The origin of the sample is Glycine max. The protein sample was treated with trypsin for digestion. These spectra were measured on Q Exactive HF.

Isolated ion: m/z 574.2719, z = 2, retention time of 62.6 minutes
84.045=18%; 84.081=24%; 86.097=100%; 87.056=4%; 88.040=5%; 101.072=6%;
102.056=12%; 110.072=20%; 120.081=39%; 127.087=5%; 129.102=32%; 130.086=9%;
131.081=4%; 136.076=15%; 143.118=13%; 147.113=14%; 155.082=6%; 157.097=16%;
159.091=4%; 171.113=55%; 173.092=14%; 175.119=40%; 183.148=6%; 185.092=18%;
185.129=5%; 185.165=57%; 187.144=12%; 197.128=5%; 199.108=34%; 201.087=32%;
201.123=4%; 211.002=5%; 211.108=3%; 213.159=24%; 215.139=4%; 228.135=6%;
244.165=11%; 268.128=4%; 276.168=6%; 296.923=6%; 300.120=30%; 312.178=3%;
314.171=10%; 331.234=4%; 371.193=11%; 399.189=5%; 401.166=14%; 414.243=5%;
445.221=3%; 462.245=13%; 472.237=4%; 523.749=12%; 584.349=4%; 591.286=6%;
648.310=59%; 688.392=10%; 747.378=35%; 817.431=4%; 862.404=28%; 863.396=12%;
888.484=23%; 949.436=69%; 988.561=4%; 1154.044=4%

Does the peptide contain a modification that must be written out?
No, none to report.

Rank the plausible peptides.
#1 TPSDVGEWTR, almost certain, 99%

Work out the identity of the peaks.
84.045 immonium E-H2O | 88.040 immonium D | 102.056 immonium E | 159.091 immonium W | 171.113 a2 | 175.119 y1 | 199.108 b2 | 268.128 b3-H2O | 276.168 y2 | 300.120 int. PSD | 399.189 int. PSDV | 401.166 b4 | 445.221 y3-NH3 | 462.245 y3 | 523.749 y9++ | 591.286 y4 | 648.310 y5 | 747.378 y6 | 862.404 y7 | 949.436 y8